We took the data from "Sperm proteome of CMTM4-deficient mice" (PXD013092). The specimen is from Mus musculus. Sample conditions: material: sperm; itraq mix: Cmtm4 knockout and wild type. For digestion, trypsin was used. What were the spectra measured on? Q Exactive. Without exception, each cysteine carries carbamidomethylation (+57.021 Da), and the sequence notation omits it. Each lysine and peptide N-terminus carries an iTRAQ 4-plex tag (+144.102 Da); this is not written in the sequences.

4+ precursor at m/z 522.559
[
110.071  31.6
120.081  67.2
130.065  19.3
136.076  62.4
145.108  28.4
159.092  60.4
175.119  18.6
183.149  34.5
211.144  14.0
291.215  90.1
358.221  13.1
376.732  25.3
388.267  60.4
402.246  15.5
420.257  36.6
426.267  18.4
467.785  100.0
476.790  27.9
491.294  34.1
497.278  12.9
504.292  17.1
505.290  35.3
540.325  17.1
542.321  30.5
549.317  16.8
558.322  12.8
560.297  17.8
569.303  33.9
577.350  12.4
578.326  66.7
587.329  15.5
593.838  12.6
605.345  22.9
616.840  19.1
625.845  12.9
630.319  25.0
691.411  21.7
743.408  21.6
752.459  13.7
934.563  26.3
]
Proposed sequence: IHFPLVTYAPIISAEK 99%
Mods: only the fixed ones
Calculated mass: 2086.2070 Da
Matched intensity: 64%
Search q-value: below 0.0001
Protein: Tubulin alpha-8 chain (Tuba8, Q9JJZ2)
Protein positions: 265-280
Protein's organism: Mus musculus
Neutral mass: 2086.207 Da
Peaks accounted for: 291.215 (y1), 420.257 (y2), 491.294 (y3), 578.326 (y4), 691.411 (y5), 542.321 (b3), 752.459 (b5), 376.732 (b5++), 426.267 (b6++), 476.790 (b7++), 558.322 (b8++), 593.838 (b9++), 402.246 (y2-H2O), 934.563 (b7-H2O), 467.785 (b7-H2O++), 549.317 (b8-H2O++), 183.149 (internal-PL-CO), 211.144 (internal-PL), 110.071 (imm(H)), 120.081 (imm(F)), 136.076 (imm(Y)), 145.108 (intact tag)